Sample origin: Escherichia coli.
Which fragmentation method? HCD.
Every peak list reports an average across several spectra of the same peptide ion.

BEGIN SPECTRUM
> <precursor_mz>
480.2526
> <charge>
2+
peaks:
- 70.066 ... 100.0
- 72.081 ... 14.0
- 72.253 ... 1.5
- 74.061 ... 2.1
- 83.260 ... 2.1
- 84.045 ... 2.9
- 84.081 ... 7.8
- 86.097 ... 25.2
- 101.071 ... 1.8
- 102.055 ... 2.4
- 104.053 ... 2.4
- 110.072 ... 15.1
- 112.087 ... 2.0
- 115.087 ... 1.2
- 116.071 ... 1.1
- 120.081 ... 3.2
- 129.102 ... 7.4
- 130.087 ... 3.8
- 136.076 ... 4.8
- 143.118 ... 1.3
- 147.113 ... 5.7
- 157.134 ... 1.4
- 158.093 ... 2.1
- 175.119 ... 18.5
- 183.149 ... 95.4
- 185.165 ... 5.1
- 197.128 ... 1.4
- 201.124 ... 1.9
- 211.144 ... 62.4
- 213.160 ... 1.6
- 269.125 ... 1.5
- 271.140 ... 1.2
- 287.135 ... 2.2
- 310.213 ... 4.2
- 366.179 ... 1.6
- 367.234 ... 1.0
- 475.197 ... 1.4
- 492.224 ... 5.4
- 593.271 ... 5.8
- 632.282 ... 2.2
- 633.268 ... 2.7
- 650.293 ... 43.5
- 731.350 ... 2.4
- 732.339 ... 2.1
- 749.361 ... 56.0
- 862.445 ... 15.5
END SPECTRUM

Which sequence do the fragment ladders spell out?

With m/z 480.2526 and charge 2+, the precursor has a neutral mass of 958.491 Da.

y series from the C-terminal end, starting value H2O + H+ (19.018):
y1 175.119: +156.101 = R
y? 492.224: +317.105 = perhaps M + W (order unknown)
y? 593.271: +101.047 = T
y? 650.293: +57.022 = G
y? 749.361: +99.068 = V
y? 862.445: +113.084 = L/I
Step from the final y ion to the whole peptide (MH+): 97.05 = P

The b ions, taken from the N-terminus, build up from a proton (1.007):
b2 211.144: +210.137 = perhaps L/I + P (order unknown)
b3 310.213: +99.069 = V
b4 367.234: +57.021 = G

Partial sequence: PLVGT(317.105 Da)R. Mass does not tell L from I, so L stands for either.

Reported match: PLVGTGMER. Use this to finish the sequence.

GME weighs 317.105, for the gap of 317.105.
Calculated mass 958.491 Da; observed 958.491 Da.

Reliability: 0.99
Peak labels:
imm. P 70.066
imm. V 72.081
imm. T 74.061
imm. E-H2O 84.045
imm. L/I 86.097
imm. E 102.055
imm. M 104.053
imm. R-NH3 112.087
y1-NH3 158.093
y1 175.119
a2 183.149
LV-CO internal 185.165
b2 211.144
LV internal 213.160
y2-NH3 287.135
b3 310.213
y7-H2O(2+) 366.179
b4 367.234
y4-NH3 475.197
y4 492.224
y5 593.271
y6-H2O 632.282
y6-NH3 633.268
y6 650.293
y7-H2O 731.350
y7-NH3 732.339
y7 749.361
y8 862.445